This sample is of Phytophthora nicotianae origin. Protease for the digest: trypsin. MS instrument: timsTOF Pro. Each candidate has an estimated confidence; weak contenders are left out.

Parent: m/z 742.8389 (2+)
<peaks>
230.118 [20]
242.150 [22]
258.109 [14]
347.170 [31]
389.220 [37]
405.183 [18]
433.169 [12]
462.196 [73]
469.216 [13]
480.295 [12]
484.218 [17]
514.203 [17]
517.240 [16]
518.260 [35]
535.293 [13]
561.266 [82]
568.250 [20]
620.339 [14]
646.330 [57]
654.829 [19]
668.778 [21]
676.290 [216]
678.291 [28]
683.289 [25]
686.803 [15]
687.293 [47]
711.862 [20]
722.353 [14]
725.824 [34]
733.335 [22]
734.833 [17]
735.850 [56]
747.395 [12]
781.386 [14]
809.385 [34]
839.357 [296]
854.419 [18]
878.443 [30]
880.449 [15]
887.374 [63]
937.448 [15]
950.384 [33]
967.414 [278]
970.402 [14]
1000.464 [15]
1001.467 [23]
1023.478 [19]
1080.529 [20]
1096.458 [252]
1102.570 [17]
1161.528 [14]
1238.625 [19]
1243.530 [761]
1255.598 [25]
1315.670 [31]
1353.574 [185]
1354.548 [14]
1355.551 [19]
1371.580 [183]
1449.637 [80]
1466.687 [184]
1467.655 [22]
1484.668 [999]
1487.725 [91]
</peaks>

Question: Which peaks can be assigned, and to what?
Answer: y3 (347.170) | y4 (462.196) | y5 (561.266) | y6 (676.290) | y7 (839.357) | y8 (967.414) | y8^2 (484.218) | y9 (1096.458) | y10 (1243.530) | y11 (1371.580) | b2 (242.150) | b3 (389.220) | b4 (518.260) | b5 (646.330) | b6 (809.385) | b8 (1023.478) | y8-NH3 (950.384) | y11-H2O (1353.574) | y11-NH3 (1354.548) | a6 (781.386) | p (1484.668) | internal-EQ (258.109) | y11-NH3 isotope (1355.551)

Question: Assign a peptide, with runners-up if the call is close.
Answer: IQFEQYDVDGDR
Est. probability: 99%

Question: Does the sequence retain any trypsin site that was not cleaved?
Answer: Zero missed sites.